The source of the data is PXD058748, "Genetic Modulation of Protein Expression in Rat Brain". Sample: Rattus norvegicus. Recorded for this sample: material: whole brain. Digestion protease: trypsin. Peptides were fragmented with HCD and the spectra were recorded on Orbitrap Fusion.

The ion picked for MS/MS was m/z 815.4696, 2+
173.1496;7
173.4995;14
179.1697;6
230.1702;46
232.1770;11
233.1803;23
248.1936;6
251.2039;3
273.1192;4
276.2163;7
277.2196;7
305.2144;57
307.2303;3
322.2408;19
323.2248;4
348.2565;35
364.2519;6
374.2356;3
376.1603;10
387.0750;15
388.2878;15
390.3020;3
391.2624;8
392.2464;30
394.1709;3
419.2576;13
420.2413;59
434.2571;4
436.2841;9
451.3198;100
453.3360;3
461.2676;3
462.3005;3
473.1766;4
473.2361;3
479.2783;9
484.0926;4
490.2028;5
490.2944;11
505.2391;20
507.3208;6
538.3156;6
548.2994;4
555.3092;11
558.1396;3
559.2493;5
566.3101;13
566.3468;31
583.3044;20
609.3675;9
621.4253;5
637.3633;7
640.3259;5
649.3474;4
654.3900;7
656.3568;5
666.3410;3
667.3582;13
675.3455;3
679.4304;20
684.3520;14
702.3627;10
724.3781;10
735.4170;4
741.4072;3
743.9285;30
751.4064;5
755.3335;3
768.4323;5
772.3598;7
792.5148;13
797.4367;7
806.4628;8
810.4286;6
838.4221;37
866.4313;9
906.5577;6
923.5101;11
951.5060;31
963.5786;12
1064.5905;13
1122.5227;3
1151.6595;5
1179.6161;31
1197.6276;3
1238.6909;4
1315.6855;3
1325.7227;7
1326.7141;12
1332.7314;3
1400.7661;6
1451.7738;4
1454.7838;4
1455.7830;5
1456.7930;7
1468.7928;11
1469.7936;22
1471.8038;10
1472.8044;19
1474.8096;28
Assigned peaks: y1 +K[+304.2071] 451.3198, y2 +D 566.3468, y3 +L 679.4304, y4 +L 792.5148, y5 +N 906.5577, y6 +G 963.5786, y8 +ST 1151.6595, y9 +S 1238.6909, b1 +[+304.2071]-S 392.2464, b2 +S 479.2783, b3 +S 566.3101, b4 +T 667.3582, b5 +G 724.3781, b6 +N 838.4221, b7 +L 951.5060, b8 +L 1064.5905, b9 +D 1179.6161, b2-H2O 461.2676, b3-H2O 548.2994, b4-H2O 649.3474, a1 364.2519, a3 538.3156, a6 810.4286, a7 923.5101, prec-H2O++ 806.4628, internal TGN 273.1192, cleaved tag 305.2144
Candidate: [+304.2071]-SSSTGNLLDK[+304.2071]
Confidence: confident, 99%
Chemical formula: C57[13C]14H122N14[15N]4O24; Error: +1.0 ppm; Explained intensity: 41%; Cleavages seen: 9 of 9; Measured neutral mass: 1628.925 Da